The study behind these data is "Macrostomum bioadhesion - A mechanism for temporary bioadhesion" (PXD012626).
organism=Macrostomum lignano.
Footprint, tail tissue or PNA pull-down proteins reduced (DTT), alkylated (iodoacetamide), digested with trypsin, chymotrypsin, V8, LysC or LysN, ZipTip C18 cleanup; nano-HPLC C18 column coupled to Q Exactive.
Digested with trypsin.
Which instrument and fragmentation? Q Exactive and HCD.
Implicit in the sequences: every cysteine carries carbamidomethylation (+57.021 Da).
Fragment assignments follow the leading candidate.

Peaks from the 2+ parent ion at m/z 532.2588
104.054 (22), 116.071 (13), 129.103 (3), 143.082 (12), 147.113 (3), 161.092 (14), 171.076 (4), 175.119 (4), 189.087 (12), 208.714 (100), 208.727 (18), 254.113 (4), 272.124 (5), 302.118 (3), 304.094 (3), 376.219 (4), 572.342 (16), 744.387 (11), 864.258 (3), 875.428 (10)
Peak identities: 147.113 (y1+ +K) | 376.219 (y4+ +ASA) | 572.342 (y6+ +PV) | 744.387 (y8+ +GD) | 875.428 (y9+ +M) | 189.087 (b2+ +ST) | 129.103 (y1-H2O+) | 171.076 (b2-H2O+) | 302.118 (b3-H2O+) | 161.092 (a2+) | 304.094 (internal-MGD) | 104.054 (imm. M)
Assignment: STMGDPVASAK
Estimated probability: 99%
Mods: none
Theoretical neutral mass: 1062.5016 Da
Precursor mass error: +1.4 ppm
Share of listed intensity explained: 40%
Cleavages seen: 5 of 10
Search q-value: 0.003